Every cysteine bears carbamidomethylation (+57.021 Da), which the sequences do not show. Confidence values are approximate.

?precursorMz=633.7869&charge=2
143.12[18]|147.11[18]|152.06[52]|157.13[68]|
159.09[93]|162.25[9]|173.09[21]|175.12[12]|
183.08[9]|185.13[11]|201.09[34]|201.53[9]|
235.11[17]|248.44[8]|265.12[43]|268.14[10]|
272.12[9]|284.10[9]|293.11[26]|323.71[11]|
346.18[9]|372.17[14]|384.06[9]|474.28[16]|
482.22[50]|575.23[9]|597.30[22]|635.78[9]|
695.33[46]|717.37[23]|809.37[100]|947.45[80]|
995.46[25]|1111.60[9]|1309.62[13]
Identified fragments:
809.37,y(6)
159.09,imm. W
482.22,y(3)
695.33,y(5)
201.09,b(2)
995.46,y(7)
173.09,a(2)
372.17,internal AWN
175.12,y(1)
183.08,b(2)-18
272.12,b(3)
Matches: {"EAAWNNVFCR": "99%"}
Modified residues: only the fixed ones | Chemical formula: C55H79N17O16S | Calculated monoisotopic mass: 1265.5611 Da | Precursor mass error: -1.5 ppm | Cleavages seen: 6 of 9 | Taxon: Caenorhabditis elegans | Neutral mass: 1265.559 Da | Residues whose order the peaks leave open: E1-A2, N6-V7, F8-C9

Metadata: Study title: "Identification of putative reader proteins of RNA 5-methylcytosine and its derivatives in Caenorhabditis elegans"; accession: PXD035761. Material from Caenorhabditis elegans was analysed. Digestion was done with trypsin. Tandem mass spectra were obtained on Q Exactive. Peaks come from MaxQuant's processed lists, in which most multiply charged fragments are given as 1+.